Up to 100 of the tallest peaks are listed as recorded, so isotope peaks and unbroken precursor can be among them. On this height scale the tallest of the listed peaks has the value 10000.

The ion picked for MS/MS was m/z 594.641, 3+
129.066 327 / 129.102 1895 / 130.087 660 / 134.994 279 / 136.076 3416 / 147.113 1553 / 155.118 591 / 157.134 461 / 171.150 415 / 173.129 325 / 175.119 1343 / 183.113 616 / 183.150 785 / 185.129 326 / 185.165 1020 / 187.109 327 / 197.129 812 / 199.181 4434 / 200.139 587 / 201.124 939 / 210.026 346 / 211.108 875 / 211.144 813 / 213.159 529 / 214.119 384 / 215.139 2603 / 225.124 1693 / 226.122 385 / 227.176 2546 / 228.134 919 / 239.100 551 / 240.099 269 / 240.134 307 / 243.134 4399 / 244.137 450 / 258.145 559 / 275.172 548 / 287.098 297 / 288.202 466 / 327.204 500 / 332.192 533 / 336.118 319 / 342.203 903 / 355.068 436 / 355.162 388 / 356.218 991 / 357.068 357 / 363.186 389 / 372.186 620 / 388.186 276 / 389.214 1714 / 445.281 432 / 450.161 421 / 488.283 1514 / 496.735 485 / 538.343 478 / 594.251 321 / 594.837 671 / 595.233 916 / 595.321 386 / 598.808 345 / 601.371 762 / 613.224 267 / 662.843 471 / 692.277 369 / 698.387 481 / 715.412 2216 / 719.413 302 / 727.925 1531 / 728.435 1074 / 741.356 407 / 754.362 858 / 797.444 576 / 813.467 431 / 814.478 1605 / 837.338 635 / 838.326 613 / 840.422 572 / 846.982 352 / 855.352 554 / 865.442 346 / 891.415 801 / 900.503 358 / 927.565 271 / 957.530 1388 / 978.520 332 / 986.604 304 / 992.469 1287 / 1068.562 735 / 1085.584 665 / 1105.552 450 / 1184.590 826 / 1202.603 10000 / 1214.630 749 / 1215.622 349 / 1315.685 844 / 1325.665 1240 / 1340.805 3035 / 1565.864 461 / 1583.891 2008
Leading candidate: ELYGDNYLVNLVNQK, probability 99%
Modifications: none | Formula: C80H124N20O26 | Calculated monoisotopic mass: 1780.8996 Da | Backbone bonds with an ion: 9 of 14 | Protein match: Phosphatidylinositol-3-phosphatase SAC1 (SAC1, P32368) | Position in protein: 294-308 | Stretches of unproven order: E1-L2, Y3-Y7
Peak assignments: 243.13: b2, 136.08: Imm-Y, 215.14: a2, 715.41: y6, 129.10: y1-H2O, 389.21: y3, 225.12: b2-H2O, 814.48: y7, 147.11: y1, 488.28: y4, 601.37: y5, 130.09: y1-NH3, 837.34: b7-H2O, 372.19: y3-NH3, 838.33: b7-NH3, 797.44: y7-NH3, 258.15: y2-NH3, 855.35: b7, 275.17: y2, 327.20: internal LVN, 698.39: y6-NH3, 244.14: b2 13C, 450.16: internal YGDN, 336.12: internal YGD, 287.10: internal GDN, 388.19: b3-H2O, 927.57: y8

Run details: Organisms in this study: Chlamydomonas reinhardtii and Saccharomyces cerevisiae. Experimental condition: material: cell lysate; medium: full medium with 2% glucose; extract: GFP-Trap co-immunoprecipitation, on-bead tryptic digest. The digestion used trypsin. Source instrument: Q Exactive HF. Peaks come from MaxQuant's processed lists, in which most multiply charged fragments are given as 1+.